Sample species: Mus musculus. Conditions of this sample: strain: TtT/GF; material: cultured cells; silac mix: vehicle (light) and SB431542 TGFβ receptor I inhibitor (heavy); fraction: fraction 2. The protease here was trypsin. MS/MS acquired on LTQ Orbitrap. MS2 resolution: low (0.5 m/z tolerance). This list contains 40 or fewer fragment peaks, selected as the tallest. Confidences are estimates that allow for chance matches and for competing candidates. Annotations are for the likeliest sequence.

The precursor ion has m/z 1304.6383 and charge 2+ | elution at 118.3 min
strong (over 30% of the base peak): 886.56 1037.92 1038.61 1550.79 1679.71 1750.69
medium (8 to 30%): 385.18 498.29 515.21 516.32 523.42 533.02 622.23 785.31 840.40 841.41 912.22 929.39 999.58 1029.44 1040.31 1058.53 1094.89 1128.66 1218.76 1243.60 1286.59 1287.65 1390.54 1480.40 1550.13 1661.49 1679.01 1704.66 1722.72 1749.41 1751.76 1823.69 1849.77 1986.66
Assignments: 1038.61 = y17++ | 1750.69 = y14 | 1679.71 = y13 | 886.56 = y7 | 1550.79 = y12 | 1094.89 = y18++ | 523.42 = y4 | 785.31 = y6 | 1986.66 = b17 | 1722.72 = b15 | 515.21 = b5-H2O | 1390.54 = y11 | 622.23 = y5 | 1243.60 = y10 | 1128.66 = y9 | 1751.76 = y14 isotope | 1849.77 = y15 | 1823.69 = b16 | 929.39 = b9 | 533.02 = b5 | 999.58 = y8 | 841.41 = b8-NH3 | 1058.53 = b10 | 912.22 = b9-NH3 | 1040.31 = b10-H2O | 1029.44 = y17-H2O++ | 1704.66 = b15-H2O | 1480.40 = b13 | 840.40 = b8-H2O or y13++
Leading candidate: GNFTLPEVAEC(cam)FDEITYVELQK(+6)
Conf.: 0.99
Modifications: carbamidomethylation on C11 and a heavy SILAC label on K22; Theoretical neutral mass: 2607.2510 Da; Precursor error: +4.2 ppm; Bond coverage: 14 of 21; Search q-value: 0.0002; Protein match: Heterogeneous nuclear ribonucleoprotein U (Hnrnpu, Q8VEK3); Protein positions: 614-635; Taxon: Mus musculus; Neutral mass: 2607.262 Da; Stretches of unproven order: G1-T4, P6-E7, E19-K22